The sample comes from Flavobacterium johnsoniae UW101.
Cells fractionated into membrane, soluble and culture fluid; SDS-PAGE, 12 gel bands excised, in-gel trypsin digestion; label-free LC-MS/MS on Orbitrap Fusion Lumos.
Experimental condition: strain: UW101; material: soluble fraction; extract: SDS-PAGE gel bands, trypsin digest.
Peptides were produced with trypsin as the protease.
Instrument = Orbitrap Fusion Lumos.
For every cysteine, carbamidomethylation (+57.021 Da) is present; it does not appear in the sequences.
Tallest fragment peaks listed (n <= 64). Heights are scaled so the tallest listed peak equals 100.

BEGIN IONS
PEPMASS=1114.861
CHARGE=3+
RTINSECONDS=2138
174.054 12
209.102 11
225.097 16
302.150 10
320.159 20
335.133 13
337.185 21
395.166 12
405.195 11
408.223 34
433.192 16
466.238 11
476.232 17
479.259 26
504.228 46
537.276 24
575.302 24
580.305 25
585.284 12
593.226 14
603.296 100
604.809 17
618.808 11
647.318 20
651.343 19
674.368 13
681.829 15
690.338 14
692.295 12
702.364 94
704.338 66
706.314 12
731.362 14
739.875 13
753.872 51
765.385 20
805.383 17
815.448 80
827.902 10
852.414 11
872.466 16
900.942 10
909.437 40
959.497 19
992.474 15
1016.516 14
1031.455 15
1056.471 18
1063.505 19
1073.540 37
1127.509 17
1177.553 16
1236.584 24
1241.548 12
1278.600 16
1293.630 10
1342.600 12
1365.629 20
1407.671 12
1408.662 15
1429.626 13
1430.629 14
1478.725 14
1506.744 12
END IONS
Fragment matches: 337.19: y2, 408.22: y3, 479.26: y4, 580.31: y5, 651.34: y6, 765.39: y7, 852.41: y8, 909.44: y9, 1056.47: y10, 1127.51: y11, 1241.55: y12, 1342.60: y13, 1429.63: y14, 225.10: b2, 433.19: b4, 504.23: b5, 603.30: b6, 302.15: b6 2+, 702.36: b7, 815.45: b8, 872.47: b9, 959.50: b10, 1016.52: b11, 1073.54: b12, 537.28: b12 2+, 618.81: b13 2+, 1293.63: b14, 647.32: b14 2+, 1407.67: b15, 704.34: b15 2+, 1506.74: b16, 753.87: b16 2+, 900.94: b18 2+, 320.16: y2-NH3, 1063.51: y11-CH4SO, 1177.55: y12-CH4SO, 1278.60: y13-CH4SO, 1365.63: y14-CH4SO, 706.31: y14-H2O 2+, 585.28: b6-H2O, 992.47: b20-NH3 2+, 405.20: a4, 476.23: a5, 575.30: a6, 674.37: a7, 209.10: internal-AH, 335.13: internal-YGN, 1408.66: b15 isotope, 1430.63: y14 isotope
What it could be:
1. HSAHAVVIGSGGYGNVFFLSTNAM[Oxidation]GSNATAAW[Trp->Kynurenin]K (prob. 0.90)
Molecular formula: C147H220N42O46S; Source protein: succinate dehydrogenase (Fjoh_0676, A5FM52); Protein positions: 217-249; Residues the ladder does not order: H1-S2, A3-H4, W32-K33